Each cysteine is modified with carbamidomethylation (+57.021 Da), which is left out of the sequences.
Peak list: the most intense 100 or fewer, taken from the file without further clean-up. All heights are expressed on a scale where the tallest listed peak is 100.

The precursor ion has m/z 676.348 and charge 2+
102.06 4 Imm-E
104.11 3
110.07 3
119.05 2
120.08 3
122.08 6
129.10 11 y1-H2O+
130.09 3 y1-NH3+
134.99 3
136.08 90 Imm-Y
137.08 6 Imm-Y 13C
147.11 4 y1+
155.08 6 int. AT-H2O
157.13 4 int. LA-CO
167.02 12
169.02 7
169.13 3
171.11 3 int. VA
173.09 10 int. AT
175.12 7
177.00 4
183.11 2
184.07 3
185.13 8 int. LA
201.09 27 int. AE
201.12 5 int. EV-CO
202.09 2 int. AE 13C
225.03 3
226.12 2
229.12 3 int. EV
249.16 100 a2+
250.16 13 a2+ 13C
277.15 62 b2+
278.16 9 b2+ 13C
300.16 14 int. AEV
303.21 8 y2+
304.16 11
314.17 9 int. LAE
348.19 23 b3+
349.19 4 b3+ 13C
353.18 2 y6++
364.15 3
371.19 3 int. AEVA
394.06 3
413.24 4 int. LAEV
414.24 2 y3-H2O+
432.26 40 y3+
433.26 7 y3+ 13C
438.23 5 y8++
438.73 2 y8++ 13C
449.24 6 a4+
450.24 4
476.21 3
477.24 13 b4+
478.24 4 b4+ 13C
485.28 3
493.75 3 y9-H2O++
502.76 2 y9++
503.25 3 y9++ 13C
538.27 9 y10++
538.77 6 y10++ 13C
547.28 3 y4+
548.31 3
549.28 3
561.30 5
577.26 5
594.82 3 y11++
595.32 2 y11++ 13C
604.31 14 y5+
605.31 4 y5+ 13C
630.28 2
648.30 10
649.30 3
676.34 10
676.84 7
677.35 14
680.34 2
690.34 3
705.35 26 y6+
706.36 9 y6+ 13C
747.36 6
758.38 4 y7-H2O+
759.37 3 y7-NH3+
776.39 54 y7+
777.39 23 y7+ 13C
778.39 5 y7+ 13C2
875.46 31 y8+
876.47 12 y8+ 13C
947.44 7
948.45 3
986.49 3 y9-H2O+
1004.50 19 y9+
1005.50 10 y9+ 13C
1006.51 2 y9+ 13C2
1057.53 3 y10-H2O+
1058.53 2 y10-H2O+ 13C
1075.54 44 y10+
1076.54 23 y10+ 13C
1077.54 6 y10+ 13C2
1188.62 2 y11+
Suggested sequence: YLAEVATGDERK
Conf.: 0.99
Calculated mass: 1350.6779 Da | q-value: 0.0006 | Order not fixed by the main ion series: none

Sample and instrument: In terms of species, the sample is from Macrostomum lignano. Recorded for this sample: strain: DV1. Cleavage enzyme: trypsin. Mass spectrometer: Q Exactive. Fragmentation method: HCD.